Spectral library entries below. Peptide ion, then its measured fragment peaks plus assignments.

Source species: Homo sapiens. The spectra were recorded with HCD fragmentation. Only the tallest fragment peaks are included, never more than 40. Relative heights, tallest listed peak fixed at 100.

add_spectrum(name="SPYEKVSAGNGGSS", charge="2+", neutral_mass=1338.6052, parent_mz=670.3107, peak_list={106.051: (24, "y_1"), 126.055: 23, 129.103: 53, 136.076: (76, "Imm-Y"), 138.055: 68, 145.061: (21, "internal GS"), 157.061: 23, 157.097: (100, "a_2"), 168.066: 44, 175.072: (42, "y_2-H2O"), 185.092: (70, "b_2"), 186.077: 28, 193.082: (72, "y_2"), 202.083: (20, "internal GGS"), 204.087: 67, 274.092: 23, 289.114: (39, "y_4-H2O"), 348.156: (28, "b_3"), 477.200: (48, "b_4"), 478.193: (18, "y_6"), 530.669: 40, 531.161: 26, 565.270: (19, "b_12-H2O++"), 565.763: (24, "b_12-NH3++"), 605.288: (22, "b_5"), 608.781: (20, "b_13-H2O++"), 609.280: (22, "b_13-NH3++"), 617.790: (21, "b_13++"), 626.795: (27, "y_13++"), 661.305: (22, "parent-H2O++"), 686.355: (26, "b_6-H2O"), 704.363: (53, "b_6"), 791.396: (27, "b_7"), 862.431: (20, "b_8"), 863.420: (29, "y_10"), 919.456: (22, "b_9"), 992.466: (29, "y_11"), 1033.485: 23, 1147.538: (18, "b_12"), 1155.530: (39, "y_12")})
Confidence: 0.99

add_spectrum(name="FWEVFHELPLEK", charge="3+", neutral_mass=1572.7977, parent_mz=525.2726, peak_list={110.072: (9, "Imm-H"), 120.081: (100, "Imm-F"), 129.103: (10, "y_1-H2O"), 130.066: (7, "y_2-NH3++"), 130.087: (10, "y_1-NH3"), 132.081: 6, 147.113: (17, "y_1"), 159.092: (16, "Imm-W"), 170.060: 3, 175.087: 46, 187.087: 9, 201.124: (9, "internal EV-CO"), 211.144: (4, "internal LP"), 229.118: (7, "internal EV"), 258.145: (9, "y_2-H2O"), 276.155: (4, "y_2"), 285.135: (3, "internal FH"), 306.161: (22, "a_2"), 316.130: (12, "internal WE"), 334.156: (12, "b_2"), 340.185: (7, "internal ELP"), 414.179: (3, "internal FHE"), 433.241: (17, "y_7++"), 486.294: (22, "y_4"), 506.777: (12, "y_8++"), 513.246: (3, "internal EVFH"), 556.310: (8, "y_9++"), 599.377: (9, "y_5"), 611.831: (11, "y_10-H2O++"), 620.833: (18, "y_10++"), 624.282: 3, 642.287: 6, 705.358: (3, "b_11-H2O++"), 713.869: (21, "y_11++"), 728.418: (15, "y_6"), 737.363: 6, 755.374: 10, 865.484: (14, "y_7"), 941.437: 5, 1012.552: (10, "y_8")})
Confidence: 0.99

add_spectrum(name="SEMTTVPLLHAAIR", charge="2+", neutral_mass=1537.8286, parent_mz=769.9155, peak_list={110.071: (3, "Imm-H"), 120.081: 1, 129.102: 3, 136.075: 3, 157.133: 1, 173.128: (4, "internal TV-CO"), 175.118: (1, "y_1"), 183.148: 1, 185.091: 2, 189.086: (3, "a_2"), 201.122: (3, "internal TV"), 215.084: (1, "internal MT-H2O"), 217.081: (14, "b_2"), 226.118: 1, 233.094: (3, "internal MT"), 298.119: 1, 316.131: 4, 348.121: (5, "b_3"), 430.277: (4, "y_4"), 431.159: (4, "b_4-H2O"), 445.779: (10, "y_8++"), 496.183: 1, 497.172: 1, 514.194: 11, 532.204: (7, "b_5-H2O"), 567.333: (6, "y_5"), 595.257: 1, 603.362: (1, "internal PLLHAA"), 613.258: 6, 631.272: (3, "b_6-H2O"), 661.877: (1, "y_12++"), 680.416: (4, "y_6"), 747.407: 1, 761.417: 1, 793.503: (1, "y_7"), 873.525: (3, "y_8-NH3"), 890.552: (100, "y_8"), 989.623: (11, "y_9"), 1090.665: (10, "y_10"), 1191.713: (8, "y_11")})
Confidence: 0.99